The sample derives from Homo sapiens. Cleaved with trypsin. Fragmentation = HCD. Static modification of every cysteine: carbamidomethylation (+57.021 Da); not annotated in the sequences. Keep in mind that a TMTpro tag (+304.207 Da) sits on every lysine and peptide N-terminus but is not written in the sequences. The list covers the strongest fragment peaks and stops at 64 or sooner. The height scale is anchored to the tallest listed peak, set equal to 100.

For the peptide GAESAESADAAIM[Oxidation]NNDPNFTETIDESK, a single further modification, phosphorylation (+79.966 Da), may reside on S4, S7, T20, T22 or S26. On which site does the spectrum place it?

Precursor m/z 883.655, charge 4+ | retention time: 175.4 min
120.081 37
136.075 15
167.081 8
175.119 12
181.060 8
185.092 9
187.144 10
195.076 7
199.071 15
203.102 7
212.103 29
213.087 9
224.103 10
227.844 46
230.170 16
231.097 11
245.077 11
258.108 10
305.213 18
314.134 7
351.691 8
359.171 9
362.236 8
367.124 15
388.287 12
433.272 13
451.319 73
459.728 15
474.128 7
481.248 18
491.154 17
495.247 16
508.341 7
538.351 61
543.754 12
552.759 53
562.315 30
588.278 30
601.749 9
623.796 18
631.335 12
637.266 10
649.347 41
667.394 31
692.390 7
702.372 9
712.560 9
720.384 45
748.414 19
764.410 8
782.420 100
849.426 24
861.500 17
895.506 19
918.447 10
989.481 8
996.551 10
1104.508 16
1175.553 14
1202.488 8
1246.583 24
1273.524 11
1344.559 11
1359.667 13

Modified at S7: GAESAES[Phospho]ADAAIM[Oxidation]NNDPNFTETIDESK. When tested against b4 at 649.347, b5 at 720.384 and b6 at 849.426, the placement at S7 holds and the placement at S4 does not. When tested against b9 at 1202.488, b10 at 1273.524 and b11 at 1344.559, the placement at S7 holds and the placement at T20 does not. The observation of y6 at 996.551, b10 at 1273.524 and b11 at 1344.559 is consistent with S7 and inconsistent with T22.

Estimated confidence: near certain
Interpreted peaks:
120.081	immonium F
185.092	internal DP-CO
203.102	internal TE-CO
212.103	internal PN
213.087	internal DP
231.097	internal TE
245.077	internal DE
258.108	internal ADA
305.213	cleaved tag
359.171	internal PNF
362.236	b1
433.272	b2
451.319	y1
491.154	internal M[Oxidation]NND
538.351	y2
562.315	b3
631.335	b4-H2O
649.347	b4
667.394	y3
692.390	a5
702.372	b5-H2O
720.384	b5
764.410	y4-H2O
782.420	y4
849.426	b6
895.506	y5
918.447	b7-H3PO4
989.481	b8-H3PO4
996.551	y6
1104.508	b9-H3PO4
1175.553	b10-H3PO4
1202.488	b9
1246.583	b11-H3PO4
1273.524	b10
1344.559	b11
1359.667	b12-H3PO4